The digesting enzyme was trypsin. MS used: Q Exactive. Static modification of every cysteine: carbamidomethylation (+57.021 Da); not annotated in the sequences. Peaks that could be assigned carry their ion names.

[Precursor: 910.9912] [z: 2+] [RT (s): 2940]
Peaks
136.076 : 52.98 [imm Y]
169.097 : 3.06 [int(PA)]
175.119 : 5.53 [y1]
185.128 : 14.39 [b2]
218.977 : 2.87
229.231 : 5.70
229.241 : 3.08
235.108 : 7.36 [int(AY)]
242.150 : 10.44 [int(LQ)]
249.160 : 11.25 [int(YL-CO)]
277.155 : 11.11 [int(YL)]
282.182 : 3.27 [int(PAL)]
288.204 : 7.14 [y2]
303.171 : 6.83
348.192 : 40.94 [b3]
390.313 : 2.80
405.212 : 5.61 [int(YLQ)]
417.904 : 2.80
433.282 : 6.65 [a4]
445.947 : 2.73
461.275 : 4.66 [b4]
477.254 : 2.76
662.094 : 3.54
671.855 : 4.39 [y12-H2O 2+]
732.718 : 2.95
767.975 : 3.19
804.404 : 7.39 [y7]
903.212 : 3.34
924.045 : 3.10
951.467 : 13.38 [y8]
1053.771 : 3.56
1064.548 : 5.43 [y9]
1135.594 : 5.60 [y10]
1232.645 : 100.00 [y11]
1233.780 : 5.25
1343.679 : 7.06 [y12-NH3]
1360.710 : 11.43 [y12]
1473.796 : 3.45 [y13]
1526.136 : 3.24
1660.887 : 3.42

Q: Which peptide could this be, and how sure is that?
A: LAYLQPALFCGLGELR
Match probability: 99%
Not ruled out: none found